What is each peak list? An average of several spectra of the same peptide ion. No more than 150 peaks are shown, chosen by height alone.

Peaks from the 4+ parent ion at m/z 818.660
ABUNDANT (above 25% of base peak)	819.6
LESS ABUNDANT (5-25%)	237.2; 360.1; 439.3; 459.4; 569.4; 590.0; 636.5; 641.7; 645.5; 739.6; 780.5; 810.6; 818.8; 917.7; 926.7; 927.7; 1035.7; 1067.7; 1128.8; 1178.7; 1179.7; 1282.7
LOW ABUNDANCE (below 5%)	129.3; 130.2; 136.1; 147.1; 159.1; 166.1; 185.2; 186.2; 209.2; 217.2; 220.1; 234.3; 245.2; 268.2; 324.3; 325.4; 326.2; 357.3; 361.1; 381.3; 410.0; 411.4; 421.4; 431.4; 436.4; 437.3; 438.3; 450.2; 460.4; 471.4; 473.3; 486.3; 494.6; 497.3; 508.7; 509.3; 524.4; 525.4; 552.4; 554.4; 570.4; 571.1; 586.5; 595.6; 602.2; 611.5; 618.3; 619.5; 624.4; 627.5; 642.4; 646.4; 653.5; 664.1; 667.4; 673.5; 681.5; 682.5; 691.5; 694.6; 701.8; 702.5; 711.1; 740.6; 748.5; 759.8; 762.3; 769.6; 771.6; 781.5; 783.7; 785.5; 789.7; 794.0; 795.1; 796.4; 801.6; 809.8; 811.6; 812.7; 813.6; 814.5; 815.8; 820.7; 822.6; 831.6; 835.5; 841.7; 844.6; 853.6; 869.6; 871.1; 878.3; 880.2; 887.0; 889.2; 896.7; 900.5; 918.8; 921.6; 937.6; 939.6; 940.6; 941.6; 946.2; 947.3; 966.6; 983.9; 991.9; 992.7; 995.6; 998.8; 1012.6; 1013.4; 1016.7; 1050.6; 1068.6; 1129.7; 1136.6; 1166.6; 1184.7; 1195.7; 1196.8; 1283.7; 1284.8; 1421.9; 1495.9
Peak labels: {"147.1": "y1+", "159.1": "imm(W)", "209.2": "a2+", "237.2": "b2+", "324.3": "b3+", "439.3": "b4+", "459.4": "b8++", "554.4": "b5+", "569.4": "b15+++", "624.4": "y5-H2O+", "642.4": "y5+", "645.5": "b11++", "667.4": "b6+", "711.1": "b12++", "739.6": "y6+", "740.6": "y6+ M+1", "780.5": "b7+", "781.5": "b7+ M+1", "810.6": "y7+", "811.6": "y7+ M+1", "853.6": "b15++", "878.3": "y16++", "889.2": "b16++", "921.6": "y8-H2O+", "926.7": "y17++", "939.6": "y8+", "940.6": "y8+ M+1", "946.2": "b17++", "995.6": "b18++", "1016.7": "b9+", "1035.7": "y19++", "1050.6": "y9-NH3+", "1067.7": "y9+", "1068.6": "y9+ M+1", "1128.8": "y20++", "1184.7": "b10-H2O+", "1195.7": "y10+", "1196.8": "y10+ M+1", "1282.7": "y11+", "1283.7": "y11+ M+1", "1495.9": "y13+"}
Suggested sequence: VHSDDLLHVWSMPSTANVSQQEAPRPLEK (0.98)
Modified residues: none
Chemical formula: C142H223N41O46S
Monoisotopic mass: 3270.6092 Da
Matched intensity: 31%
Backbone bonds with an ion: 23 of 28
Residues whose order the peaks leave open: V1-H2, S14-T15, R25-E28

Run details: Sampled organism(s): Zea mays. The spectra were recorded with HCD fragmentation. The fragment scans are low resolution (about ±0.5 m/z).